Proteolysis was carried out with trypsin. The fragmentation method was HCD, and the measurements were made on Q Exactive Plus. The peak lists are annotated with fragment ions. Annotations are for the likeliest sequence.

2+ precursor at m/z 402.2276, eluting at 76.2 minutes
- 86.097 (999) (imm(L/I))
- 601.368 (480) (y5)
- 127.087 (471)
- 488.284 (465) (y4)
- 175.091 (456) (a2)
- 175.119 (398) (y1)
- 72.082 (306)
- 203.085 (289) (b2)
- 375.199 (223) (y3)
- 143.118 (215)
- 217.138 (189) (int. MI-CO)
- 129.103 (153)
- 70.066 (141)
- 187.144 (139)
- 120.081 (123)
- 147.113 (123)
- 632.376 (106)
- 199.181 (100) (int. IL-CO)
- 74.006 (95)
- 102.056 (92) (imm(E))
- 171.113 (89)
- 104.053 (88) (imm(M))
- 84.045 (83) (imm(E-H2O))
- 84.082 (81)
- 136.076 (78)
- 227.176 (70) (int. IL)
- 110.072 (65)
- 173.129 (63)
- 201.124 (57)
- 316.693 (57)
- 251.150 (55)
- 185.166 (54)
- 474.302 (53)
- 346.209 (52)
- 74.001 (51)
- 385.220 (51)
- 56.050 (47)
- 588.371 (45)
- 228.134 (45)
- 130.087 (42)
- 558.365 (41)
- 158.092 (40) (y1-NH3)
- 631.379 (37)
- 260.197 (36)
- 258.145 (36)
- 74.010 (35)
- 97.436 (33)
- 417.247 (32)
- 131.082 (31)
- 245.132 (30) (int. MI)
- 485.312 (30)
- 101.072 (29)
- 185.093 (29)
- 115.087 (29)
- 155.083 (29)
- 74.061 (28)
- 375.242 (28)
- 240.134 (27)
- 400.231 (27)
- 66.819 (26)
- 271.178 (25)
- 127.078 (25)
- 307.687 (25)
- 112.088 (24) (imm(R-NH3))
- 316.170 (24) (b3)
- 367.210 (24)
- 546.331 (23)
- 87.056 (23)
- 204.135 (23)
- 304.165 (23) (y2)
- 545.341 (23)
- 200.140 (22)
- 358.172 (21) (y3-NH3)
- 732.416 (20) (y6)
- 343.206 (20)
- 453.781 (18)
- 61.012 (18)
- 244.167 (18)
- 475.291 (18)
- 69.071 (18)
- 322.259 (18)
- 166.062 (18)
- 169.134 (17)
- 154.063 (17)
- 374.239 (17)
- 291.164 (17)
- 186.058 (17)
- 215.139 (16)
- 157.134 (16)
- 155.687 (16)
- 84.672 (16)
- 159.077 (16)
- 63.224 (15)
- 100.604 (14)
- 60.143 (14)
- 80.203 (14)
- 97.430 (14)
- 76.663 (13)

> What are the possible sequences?
- AMILAER (99%)